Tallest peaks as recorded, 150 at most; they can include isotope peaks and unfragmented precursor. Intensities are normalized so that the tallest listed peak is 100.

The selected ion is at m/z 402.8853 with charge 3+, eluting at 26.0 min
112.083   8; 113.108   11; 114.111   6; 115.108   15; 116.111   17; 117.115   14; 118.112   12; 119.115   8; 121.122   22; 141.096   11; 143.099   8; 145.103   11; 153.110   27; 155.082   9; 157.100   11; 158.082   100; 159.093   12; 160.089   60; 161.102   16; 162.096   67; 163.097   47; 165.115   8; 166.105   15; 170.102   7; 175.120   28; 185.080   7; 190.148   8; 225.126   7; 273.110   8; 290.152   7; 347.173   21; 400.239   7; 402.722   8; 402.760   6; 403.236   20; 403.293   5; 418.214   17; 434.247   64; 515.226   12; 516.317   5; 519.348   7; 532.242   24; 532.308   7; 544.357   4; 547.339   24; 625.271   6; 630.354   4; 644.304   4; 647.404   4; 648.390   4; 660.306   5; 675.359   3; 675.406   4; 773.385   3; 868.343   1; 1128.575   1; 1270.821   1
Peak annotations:
| m/z | ion |
|---|---|
| 113.11 | reporter ion |
| 114.11 | reporter ion |
| 115.11 | reporter ion |
| 116.11 | reporter ion |
| 117.12 | reporter ion |
| 118.11 | reporter ion |
| 119.12 | reporter ion |
| 121.12 | reporter ion |
| 175.12 | y1 |
| 290.15 | y2 |
| 347.17 | y3 |
| 434.25 | b1 |
| 515.23 | y5-NH3 |
| 519.35 | a2 |
| 532.24 | y5 |
| 547.34 | b2 |
| 647.40 | a3 |
| 660.31 | y6 |
| 675.41 | b3 |
| 773.39 | y7 |
Interpretation: (itraq8)-ELQNAGDR - firm
Mods: an iTRAQ 8-plex tag on the N-terminus
Formula: C42[13C]7H83N16[15N]O18
Monoisotopic mass: 1205.6307 Da
Explained intensity: 36%
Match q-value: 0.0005
Source protein: Plectin (PLEC, Q15149)
Residues: 811-818
Taxon: Homo sapiens
Residues the ladder does not order: N4-A5

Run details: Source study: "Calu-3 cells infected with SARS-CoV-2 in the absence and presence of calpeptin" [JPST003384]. Sample origin: Homo sapiens. Sample details: strain: Calu-3; material: cells. Digestion protease: trypsin. Run on TripleTOF 5600.